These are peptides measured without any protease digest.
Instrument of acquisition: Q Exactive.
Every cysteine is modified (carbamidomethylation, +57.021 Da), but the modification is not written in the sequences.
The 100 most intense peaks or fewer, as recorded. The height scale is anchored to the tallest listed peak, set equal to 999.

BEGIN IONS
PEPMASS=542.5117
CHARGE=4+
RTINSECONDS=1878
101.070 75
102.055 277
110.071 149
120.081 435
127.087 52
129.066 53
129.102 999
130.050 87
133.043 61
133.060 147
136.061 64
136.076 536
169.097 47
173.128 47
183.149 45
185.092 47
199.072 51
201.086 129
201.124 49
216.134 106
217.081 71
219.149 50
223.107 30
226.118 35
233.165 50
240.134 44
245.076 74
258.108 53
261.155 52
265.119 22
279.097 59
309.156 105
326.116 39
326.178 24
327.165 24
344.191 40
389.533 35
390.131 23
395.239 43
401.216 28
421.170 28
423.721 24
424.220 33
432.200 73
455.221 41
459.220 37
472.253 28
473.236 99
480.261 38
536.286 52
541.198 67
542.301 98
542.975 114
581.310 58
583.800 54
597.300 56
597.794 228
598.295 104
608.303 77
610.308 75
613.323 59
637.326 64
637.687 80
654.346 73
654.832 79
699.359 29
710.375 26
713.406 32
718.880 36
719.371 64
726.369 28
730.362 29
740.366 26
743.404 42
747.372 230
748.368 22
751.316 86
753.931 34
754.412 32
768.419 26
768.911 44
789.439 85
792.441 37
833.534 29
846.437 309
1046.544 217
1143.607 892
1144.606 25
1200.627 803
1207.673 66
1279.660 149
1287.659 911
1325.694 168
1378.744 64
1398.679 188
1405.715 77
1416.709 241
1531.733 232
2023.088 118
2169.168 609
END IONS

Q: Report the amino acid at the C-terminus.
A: Residue: phenylalanine (F).

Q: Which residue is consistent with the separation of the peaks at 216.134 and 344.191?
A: For a gap of 128.057, the match is glutamine (Q), with residue mass 128.059.

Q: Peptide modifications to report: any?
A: No modifications to list.

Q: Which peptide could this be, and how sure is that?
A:
1. SKQEYDESGPSIVHRKCF - 98%

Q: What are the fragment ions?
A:
- 101.070: Q immonium
- 102.055: E immonium
- 110.071: H immonium
- 120.081: F immonium
- 133.043: C(cam) immonium
- 136.076: Y immonium
- 173.128: internal SI-CO
- 185.092: internal PS
- 199.072: internal ES-H2O
- 201.124: internal SI
- 216.134: b(2)
- 217.081: internal ES
- 245.076: internal DE
- 258.108: internal QE
- 279.097: internal YD
- 326.116: y(2)
- 326.178: b(3)-H2O
- 327.165: b(3)-NH3
- 344.191: b(3)
- 421.170: internal QEY
- 423.721: y(6) 2+
- 455.221: b(4)-H2O
- 473.236: b(4)
- 480.261: y(7) 2+
- 610.308: y(4)
- 747.372: y(5)
- 748.368: y(5) M+1
- 751.316: b(6)
- 846.437: y(6)
- 1046.544: y(8)
- 1143.607: y(9)
- 1144.606: y(9) M+1
- 1200.627: y(10)
- 1287.659: y(11)
- 1398.679: y(12)-H2O
- 1416.709: y(12)
- 1531.733: y(13)